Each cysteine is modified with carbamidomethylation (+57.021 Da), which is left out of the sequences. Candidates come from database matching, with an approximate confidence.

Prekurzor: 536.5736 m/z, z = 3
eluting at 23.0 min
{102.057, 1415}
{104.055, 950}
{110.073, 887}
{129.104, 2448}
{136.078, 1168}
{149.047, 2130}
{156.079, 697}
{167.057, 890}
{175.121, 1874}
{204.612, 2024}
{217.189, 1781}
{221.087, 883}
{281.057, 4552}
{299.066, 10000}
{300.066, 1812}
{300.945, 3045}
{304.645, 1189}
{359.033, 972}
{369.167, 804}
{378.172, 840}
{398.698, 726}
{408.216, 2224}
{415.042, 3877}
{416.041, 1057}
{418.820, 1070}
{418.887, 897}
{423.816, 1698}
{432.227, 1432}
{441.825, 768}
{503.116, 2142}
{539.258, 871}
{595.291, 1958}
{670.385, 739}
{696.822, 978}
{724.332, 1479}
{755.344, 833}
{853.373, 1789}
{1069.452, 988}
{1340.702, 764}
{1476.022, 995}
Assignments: 102.057 -> E immonium, 104.055 -> M immonium, 110.073 -> H immonium, 136.078 -> Y immonium, 175.121 -> y1, 204.612 -> b3^2, 304.645 -> b5-H2O^2, 369.167 -> b6-H2O^2, 378.172 -> b6^2, 408.216 -> b3, 432.227 -> y3, 539.258 -> b4, 595.291 -> y4, 724.332 -> y5, 853.373 -> y6, 1069.452 -> y8
Candidate peptides:
1. RHNMSEEEYQER, confident, 99%
Modifications: none
Calculated monoisotopic mass: 1606.6794 Da
Share of listed intensity explained: 32%
Backbone bonds with an ion: 7 of 11
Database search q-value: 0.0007
From protein: tRNA uridine(34) hydroxylase (ybfQ, A0A1D2JTH6)
Protein positions: 301-312
Taxon: Brochothrix thermosphacta

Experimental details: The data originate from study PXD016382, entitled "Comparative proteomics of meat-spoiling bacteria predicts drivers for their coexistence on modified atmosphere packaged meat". Experimental condition: material: bacterial cells; medium: meat simulation medium; time: exponential growth phase. The proteins were cleaved with trypsin. Fragmentation was carried out by HCD, with Q Exactive HF-X as the instrument.